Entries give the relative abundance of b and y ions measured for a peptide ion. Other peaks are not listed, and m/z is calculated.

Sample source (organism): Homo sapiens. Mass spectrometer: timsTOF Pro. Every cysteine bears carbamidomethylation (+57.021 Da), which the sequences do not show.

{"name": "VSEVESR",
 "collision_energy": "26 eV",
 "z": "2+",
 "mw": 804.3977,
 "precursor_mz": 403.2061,
 "moz": [262.151,391.194,490.262,619.305,706.337],
 "RelativeIntensity": [100,87,74,99,79],
 "ion": ["y2","y3","y4","y5","y6"]}

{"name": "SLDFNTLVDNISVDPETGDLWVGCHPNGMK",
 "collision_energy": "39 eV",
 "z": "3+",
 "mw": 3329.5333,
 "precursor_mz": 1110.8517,
 "moz": [316.150,546.270,678.309,683.329,791.393,890.462,1049.970,1106.512,1119.532,1221.047,1441.669,1565.716],
 "RelativeIntensity": [36,77,41,9,54,72,100,80,15,59,58,54],
 "ion": ["b3","y5","b6","y6","b7","b8","y19++","y20++","b10","y22++","b26++","y28++"]}

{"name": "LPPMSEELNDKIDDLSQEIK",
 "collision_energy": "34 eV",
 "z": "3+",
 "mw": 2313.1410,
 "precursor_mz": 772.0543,
 "moz": [211.144,260.197,517.298,627.805,652.341,684.347,717.414,765.904,784.355,830.425,832.441,894.947,938.463,947.468,1003.983,1027.983,1052.509,1060.552,1101.036,1126.509,1188.647],
 "RelativeIntensity": [60,53,48,44,35,66,29,60,53,75,51,71,49,52,40,42,58,70,44,23,100],
 "ion": ["b2","y2","y4","b11++","y11++","b12++","y6","y13++","b7","y14++","y7","y15++","y16++","y8","y17++","b18++","y18++","y9","y19++","b10","y10"]}

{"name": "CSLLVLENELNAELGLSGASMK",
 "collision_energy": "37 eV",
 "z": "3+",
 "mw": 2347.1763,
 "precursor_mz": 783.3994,
 "moz": [361.154,365.185,436.222,474.238,493.244,573.307,580.276,589.298,686.391,693.360,750.381,815.433,863.466,929.476,992.508,1058.519,1063.545,1171.603,1177.588,1290.672],
 "RelativeIntensity": [71,37,46,30,48,43,46,37,23,71,100,29,5,26,42,11,15,22,21,53],
 "ion": ["b3","y3","y4","b4","y5","b5","y6","y12++","b6","y7","y8","b7","y9","b8","y10","b9","y11","b10","y12","y13"]}

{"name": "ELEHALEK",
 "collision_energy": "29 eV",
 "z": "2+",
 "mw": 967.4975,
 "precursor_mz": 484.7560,
 "moz": [276.155,389.239,460.277,580.273,597.336,693.357,726.378,822.399],
 "RelativeIntensity": [77,83,50,37,74,100,86,23],
 "ion": ["y2","y3","y4","b5","y5","b6","y6","b7"]}

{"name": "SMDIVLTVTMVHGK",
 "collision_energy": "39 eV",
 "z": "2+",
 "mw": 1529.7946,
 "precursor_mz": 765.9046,
 "moz": [334.107,341.193,440.262,447.191,546.259,571.302,659.343,672.350,771.418,872.466,985.550,1084.618,1197.702],
 "RelativeIntensity": [44,48,11,32,41,22,16,17,27,29,100,22,21],
 "ion": ["b3","y3","y4","b4","b5","y5","b6","y6","y7","y8","y9","y10","y11"]}

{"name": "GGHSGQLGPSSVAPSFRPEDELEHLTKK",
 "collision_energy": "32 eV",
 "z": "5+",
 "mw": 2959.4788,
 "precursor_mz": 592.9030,
 "moz": [376.255,396.163,489.340,499.287,524.221,637.305,660.321,694.327,747.899,755.441,878.411,913.476,948.994,997.568,1085.561,1241.637],
 "RelativeIntensity": [49,50,25,52,100,40,23,36,24,40,37,50,47,33,60,63],
 "ion": ["y3","b5","y4","y8++","b6","b7","b15++","b8","y12++","y6","b10","y15++","y16++","y8","y19++","y10"]}

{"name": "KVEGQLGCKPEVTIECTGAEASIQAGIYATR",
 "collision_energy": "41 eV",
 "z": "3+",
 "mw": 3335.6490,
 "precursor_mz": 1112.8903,
 "moz": [510.267,655.377,680.373,834.904,872.429,879.468,1029.503,1079.584,1129.543,1150.621,1279.664,1414.202],
 "RelativeIntensity": [88,100,78,100,62,8,88,27,96,33,56,85],
 "ion": ["y4","b6","y6","y16++","b8","y8","b19++","y10","b21++","y11","y12","b27++"]}

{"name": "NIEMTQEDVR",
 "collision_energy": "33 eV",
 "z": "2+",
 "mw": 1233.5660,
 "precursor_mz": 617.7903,
 "moz": [228.134,274.187,357.177,389.214,488.217,518.257,646.315,747.363,878.404,1007.446],
 "RelativeIntensity": [44,36,32,38,27,31,41,63,91,100],
 "ion": ["b2","y2","b3","y3","b4","y4","y5","y6","y7","y8"]}

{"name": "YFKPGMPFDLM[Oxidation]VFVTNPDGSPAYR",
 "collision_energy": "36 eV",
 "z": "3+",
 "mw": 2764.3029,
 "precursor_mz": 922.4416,
 "moz": [297.156,311.139,431.706,439.234,488.728,539.252,593.304,650.326,672.312,721.846,724.349,765.353,785.372,844.914,862.405,895.438,899.427,952.460,976.448,1000.986,1021.488,1058.500,1077.496,1083.497,1115.519,1130.526,1164.045,1176.564,1196.581,1228.093,1323.633],
 "RelativeIntensity": [41,55,100,26,40,54,21,16,44,50,44,20,48,41,75,44,45,53,67,37,40,28,58,20,38,50,35,21,39,17,37],
 "ion": ["y5++","b2","y8++","b3","y9++","y10++","y5","y6","b11++","b12++","b6","y7","y14++","b14++","y8","b15++","y16++","b16++","y9","b17++","y18++","b18++","y10","b9","y20++","b20++","y21++","y11","b10","y22++","y12"]}

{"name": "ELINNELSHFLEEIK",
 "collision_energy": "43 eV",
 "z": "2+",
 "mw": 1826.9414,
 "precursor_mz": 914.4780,
 "moz": [243.134,260.197,518.282,584.304,631.366,778.435,915.493,1002.525,1050.521,1244.652,1472.738],
 "RelativeIntensity": [37,41,22,60,30,46,100,32,44,16,27],
 "ion": ["b2","y2","y4","b5","y5","y6","y7","y8","b9","y10","y12"]}